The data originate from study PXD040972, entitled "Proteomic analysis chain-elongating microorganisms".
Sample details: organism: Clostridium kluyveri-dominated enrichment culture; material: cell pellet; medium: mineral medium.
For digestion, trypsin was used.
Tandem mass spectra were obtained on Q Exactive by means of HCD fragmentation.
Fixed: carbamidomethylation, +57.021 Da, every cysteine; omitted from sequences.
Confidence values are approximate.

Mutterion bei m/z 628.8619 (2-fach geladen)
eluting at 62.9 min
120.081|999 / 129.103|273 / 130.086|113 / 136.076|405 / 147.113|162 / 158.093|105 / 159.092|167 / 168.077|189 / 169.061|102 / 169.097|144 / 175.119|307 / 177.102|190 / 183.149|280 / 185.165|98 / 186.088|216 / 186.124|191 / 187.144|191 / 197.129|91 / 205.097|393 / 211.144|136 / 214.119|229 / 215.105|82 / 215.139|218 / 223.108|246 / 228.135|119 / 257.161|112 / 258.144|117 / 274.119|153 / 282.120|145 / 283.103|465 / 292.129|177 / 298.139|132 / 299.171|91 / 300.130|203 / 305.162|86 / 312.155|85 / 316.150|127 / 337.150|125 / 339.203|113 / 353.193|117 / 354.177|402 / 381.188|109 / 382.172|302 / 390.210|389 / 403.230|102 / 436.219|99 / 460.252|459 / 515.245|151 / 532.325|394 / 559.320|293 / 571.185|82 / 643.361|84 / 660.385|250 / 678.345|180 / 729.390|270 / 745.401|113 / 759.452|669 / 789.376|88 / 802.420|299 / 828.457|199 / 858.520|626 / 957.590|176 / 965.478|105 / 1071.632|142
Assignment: QGNVVVQPIFR
Probability correct: 99%
Alternatives: n/a
Modifications: none
Formula: C57H93N17O15
Monoisotopic mass: 1255.7037 Da
Mass error: +4.4 ppm
Explained intensity: 48%
Neutral mass: 1255.709 Da
Matched peaks:
120.081 imm F
158.093 a2
168.077 b2-H2O
169.061 b2-NH3
175.119 y1
183.149 int(PI-CO)
186.088 b2
186.124 int(NV-CO)
211.144 int(PI)
214.119 int(NV)
228.135 int(VQ)
282.120 b3-H2O
283.103 b3-NH3
300.130 b3
305.162 y2-NH3
339.203 int(QPI)
381.188 b4-H2O
382.172 b4-NH3
532.325 y4
643.361 y5-NH3
660.385 y5
759.452 y6
858.520 y7
957.590 y8
1071.632 y9